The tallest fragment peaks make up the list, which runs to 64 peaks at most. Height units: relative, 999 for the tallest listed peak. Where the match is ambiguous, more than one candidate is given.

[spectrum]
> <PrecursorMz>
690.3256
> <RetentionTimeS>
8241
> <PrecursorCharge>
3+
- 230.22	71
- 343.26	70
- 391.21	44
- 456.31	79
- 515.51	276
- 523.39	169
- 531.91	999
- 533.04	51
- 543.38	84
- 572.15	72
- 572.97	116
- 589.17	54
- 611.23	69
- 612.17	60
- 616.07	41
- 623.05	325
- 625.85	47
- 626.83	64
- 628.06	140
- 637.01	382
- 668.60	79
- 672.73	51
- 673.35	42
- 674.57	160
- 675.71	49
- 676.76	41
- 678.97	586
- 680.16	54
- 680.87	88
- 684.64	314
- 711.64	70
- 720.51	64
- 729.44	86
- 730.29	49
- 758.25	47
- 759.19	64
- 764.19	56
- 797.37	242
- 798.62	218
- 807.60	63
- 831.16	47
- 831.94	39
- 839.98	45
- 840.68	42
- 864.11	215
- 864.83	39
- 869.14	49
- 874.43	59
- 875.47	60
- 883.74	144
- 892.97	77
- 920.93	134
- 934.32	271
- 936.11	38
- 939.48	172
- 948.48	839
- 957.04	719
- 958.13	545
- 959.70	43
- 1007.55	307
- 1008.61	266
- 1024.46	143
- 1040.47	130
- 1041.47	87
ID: (tmt)-ILSWYDNEWGYSER and a sodium ion in place of a proton (+21.982 Da), position not fixed by the fragments (confidence 90%)
Observed mass: 2067.955 Da
Fragment ions: 343.26 b1+, 391.21 y3+, 456.31 b2+, 515.51 a3+, 531.91 y8++, 543.38 b3+, 589.17 y9++, 611.23 y5+, 628.06 b8-H2O++, 637.01 b8++, 684.64 parent-H2O+++, 729.44 b4+, 730.29 b4+ isotope, 797.37 y6+, 807.60 y12++, 839.98 b11++, 864.11 y13++, 883.74 b12++, 948.48 y7+, 1007.55 b6+

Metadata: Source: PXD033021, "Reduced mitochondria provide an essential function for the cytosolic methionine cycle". Biological source: Paratrimastix pyriformis. The sample: material: cells; tmt channels: differential centrifugation subcellular fractions (LOPIT). The proteins had been digested by trypsin. Acquisition details: instrument Orbitrap Fusion, fragmentation CID. Fragment m/z values are accurate only to about 0.5.